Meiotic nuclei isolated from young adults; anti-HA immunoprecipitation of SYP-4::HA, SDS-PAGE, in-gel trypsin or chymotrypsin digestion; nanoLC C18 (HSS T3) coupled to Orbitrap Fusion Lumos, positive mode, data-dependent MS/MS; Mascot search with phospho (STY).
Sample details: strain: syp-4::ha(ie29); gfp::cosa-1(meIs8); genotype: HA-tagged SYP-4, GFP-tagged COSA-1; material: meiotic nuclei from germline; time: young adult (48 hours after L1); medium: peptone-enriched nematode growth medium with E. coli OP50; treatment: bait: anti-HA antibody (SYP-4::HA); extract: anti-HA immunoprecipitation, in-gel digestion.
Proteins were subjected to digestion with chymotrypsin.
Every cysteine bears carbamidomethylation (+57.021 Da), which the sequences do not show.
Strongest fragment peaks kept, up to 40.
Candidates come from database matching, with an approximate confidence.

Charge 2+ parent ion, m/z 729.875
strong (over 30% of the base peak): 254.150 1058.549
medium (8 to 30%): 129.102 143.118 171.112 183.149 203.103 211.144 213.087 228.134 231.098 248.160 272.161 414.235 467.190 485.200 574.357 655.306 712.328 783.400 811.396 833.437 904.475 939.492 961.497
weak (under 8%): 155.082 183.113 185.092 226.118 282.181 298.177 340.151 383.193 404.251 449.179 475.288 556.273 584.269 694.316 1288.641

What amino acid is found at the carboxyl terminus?
Threonine, written T.

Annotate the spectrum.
[(248.160, "y2"), (404.251, "y4"), (475.288, "y5"), (574.357, "y6"), (833.437, "y9"), (904.475, "y10"), (961.497, "y11"), (1058.549, "y12"), (1288.641, "y14"), (171.112, "b2"), (272.161, "b3"), (254.150, "b3-18"), (383.193, "b4-18"), (143.118, "a2"), (155.082, "internal PG"), (203.103, "internal TE-28"), (213.087, "internal TE-18"), (226.118, "internal PGA"), (228.134, "internal VAG"), (231.098, "internal TE"), (485.200, "internal PGAGSD")]

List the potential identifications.
#1 AVTEPGAGSDVAGVKT (very strong, 99%)